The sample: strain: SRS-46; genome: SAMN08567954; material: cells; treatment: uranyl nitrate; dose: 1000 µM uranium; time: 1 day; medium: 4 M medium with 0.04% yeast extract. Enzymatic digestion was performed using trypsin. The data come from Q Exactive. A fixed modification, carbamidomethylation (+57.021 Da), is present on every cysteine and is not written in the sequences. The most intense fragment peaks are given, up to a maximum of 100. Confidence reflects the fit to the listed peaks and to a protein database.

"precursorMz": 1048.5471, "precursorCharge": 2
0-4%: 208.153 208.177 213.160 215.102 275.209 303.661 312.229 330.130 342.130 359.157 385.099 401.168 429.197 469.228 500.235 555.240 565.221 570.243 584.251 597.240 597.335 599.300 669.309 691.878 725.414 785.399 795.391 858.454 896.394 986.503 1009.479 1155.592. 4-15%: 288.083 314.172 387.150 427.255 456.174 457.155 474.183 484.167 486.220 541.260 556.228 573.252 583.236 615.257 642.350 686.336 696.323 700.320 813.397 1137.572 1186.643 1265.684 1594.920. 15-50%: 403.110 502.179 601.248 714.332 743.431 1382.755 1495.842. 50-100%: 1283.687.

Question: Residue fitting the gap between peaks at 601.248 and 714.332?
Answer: That is a gap of 113.084, so it matches leucine or isoleucine (L/I) (residue mass 113.084).

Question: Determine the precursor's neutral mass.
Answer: 2095.080 Da, the result of (m/z minus 1.00728) times 2.

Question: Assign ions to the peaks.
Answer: 275.209: y2+ +KK; 743.431: y6+; 858.454: y7+ +D; 1186.643: y10+ +SLQ; 1283.687: y11+ +P; 642.350: y11++; 1382.755: y12+ +V; 691.878: y12++; 1495.842: y13+ +I; 1594.920: y14+ +V; 288.083: b3+ +DGD; 403.110: b4+ +D; 502.179: b5+ +V; 601.248: b6+ +V; 714.332: b7+ +I; 813.397: b8+ +V; 725.414: y6-H2O+; 1265.684: y11-H2O+; 385.099: b4-H2O+; 484.167: b5-H2O+; 583.236: b6-H2O+; 696.323: b7-H2O+; 795.391: b8-H2O+; 474.183: a5+; 573.252: a6+; 686.336: a7+; 213.160: VI internal; 215.102: DV internal; 312.229: VVI internal; 314.172: DVV internal; 330.130: DDV internal; 342.130: DPE internal; 387.150: GDDV internal; 427.255: DVVI internal; 429.197: DDVV internal; 469.228: PEEL internal; 541.260: PSLQD internal

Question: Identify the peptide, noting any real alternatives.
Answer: DGDDVVIVPSLQDPEELKK (high)

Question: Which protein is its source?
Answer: Thioredoxin domain-containing protein (DM43_2636, A0AA89CDB9, Burkholderia cepacia), residues 173 to 191 (other genes whose proteins hold it: 4).

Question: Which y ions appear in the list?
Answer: y2, y6, y7, y10, y11, y12, y13 and y14.